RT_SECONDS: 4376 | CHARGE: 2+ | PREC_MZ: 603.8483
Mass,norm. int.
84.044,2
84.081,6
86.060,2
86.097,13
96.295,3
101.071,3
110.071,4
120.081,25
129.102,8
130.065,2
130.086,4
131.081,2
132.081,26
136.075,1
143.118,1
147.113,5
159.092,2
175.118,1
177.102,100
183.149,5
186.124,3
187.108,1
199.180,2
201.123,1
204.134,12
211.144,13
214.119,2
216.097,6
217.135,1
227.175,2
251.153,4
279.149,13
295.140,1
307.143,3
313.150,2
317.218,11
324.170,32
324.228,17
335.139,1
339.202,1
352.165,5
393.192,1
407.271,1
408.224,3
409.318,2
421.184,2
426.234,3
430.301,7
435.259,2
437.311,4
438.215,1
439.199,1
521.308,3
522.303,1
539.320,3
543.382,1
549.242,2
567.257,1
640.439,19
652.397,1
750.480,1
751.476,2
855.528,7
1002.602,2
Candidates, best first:
- (cam)-FFSQPLLLGK - 0.90
Modifications: carbamidomethylation on the N-terminus | Elemental formula: C59H91N13O14 | Mass error: +1.0 ppm | Backbone bonds with an ion: 9 of 9 | Protein: Malate dehydrogenase (mdh, P61891) | Position in protein: 263-272 | Observed mass: 1205.682 Da | Order not fixed by the main ion series: none
Labelled peaks:
imm(Q-NH3) 84.044
imm(K-NH3) 84.081
imm(L/I) 86.097
imm(Q) 101.071
imm(F) 120.081
y1-H2O+ 129.102
y1-NH3+ 130.086
y1+ 147.113
a1+ 177.102
int(PL-CO) 183.149
y2-H2O+ 186.124
y2-NH3+ 187.108
int(LL-CO) 199.180
y2+ 204.134
int(PL) 211.144
int(SQ) 216.097
int(LL) 227.175
int(SQP-H2O) 295.140
int(SQP) 313.150
y3+ 317.218
a2+ 324.170
int(PLL) 324.228
int(QPL) 339.202
b2+ 352.165
b3-H2O+ 421.184
int(SQPL) 426.234
y4+ 430.301
int(PLLL) 437.311
b3+ 439.199
y5+ 543.382
b4-H2O+ 549.242
b4+ 567.257
y6+ 640.439
y7-NH3+ 751.476
y8+ 855.528
y9+ 1002.602

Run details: The biological source of the sample is Escherichia coli. Proteins were cut into peptides with trypsin. Which instrument and fragmentation? Q Exactive and HCD.